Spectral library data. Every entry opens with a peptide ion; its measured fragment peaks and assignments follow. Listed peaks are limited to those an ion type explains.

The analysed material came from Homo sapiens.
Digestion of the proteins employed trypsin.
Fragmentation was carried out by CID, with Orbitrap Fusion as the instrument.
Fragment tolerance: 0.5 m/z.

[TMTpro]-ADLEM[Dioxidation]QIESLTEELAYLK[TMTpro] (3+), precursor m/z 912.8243
451.3=34 y1+
452.3=4 y1+ isotope
546.4=2 y2-H2O+
547.4=3 y2-NH3+
564.5=25 y2+
565.4=6 y2+ isotope
709.5=2 y3-H2O+
727.5=23 y3+
728.5=5 y3+ isotope
784.5=5 b11++
798.5=10 y4+
840.1=8 b12-H2O++
894.6=5 y5-NH3+
969.9=21 b14++
1005.8=100 b15++
1087.3=75 b16++
1123.7=2 y16++
1137.6=3 b7+
1143.9=46 b17++
1266.7=5 b8+
1267.7=3 b8+ isotope
1466.7=6 b10+
1467.8=3 b10+ isotope
Confidence in the match: 85%

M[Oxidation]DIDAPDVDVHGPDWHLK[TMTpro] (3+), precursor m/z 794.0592
376.2=9 b3+
451.2=16 y1+
562.2=11 b5+
647.5=14 y8++
696.8=13 y9++
706.8=19 y16+++
754.5=13 y10++
804.0=7 y11++
910.2=100 y13++
946.0=21 y14++
1003.2=51 y15++
1117.2=6 y17++
Confidence in the match: 99%